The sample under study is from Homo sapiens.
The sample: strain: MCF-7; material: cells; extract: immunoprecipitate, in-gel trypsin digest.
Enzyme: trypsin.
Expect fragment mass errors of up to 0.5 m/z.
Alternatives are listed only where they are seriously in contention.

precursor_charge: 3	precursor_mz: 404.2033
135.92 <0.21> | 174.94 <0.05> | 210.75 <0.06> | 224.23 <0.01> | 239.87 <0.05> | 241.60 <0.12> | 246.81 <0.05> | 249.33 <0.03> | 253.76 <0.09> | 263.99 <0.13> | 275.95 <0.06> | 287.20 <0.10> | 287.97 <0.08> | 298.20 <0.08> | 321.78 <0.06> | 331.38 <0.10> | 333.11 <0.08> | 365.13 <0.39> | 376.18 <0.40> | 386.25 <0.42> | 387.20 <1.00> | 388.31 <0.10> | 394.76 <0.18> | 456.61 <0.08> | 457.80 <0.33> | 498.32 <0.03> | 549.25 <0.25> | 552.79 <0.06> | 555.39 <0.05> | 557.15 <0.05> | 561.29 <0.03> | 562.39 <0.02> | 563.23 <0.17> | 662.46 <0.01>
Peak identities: 135.92 is immonium Y; 275.95 is y2; 549.25 is y5 or b5; 555.39 is y10++
Candidate: TLNYGLGESEK, probability 80%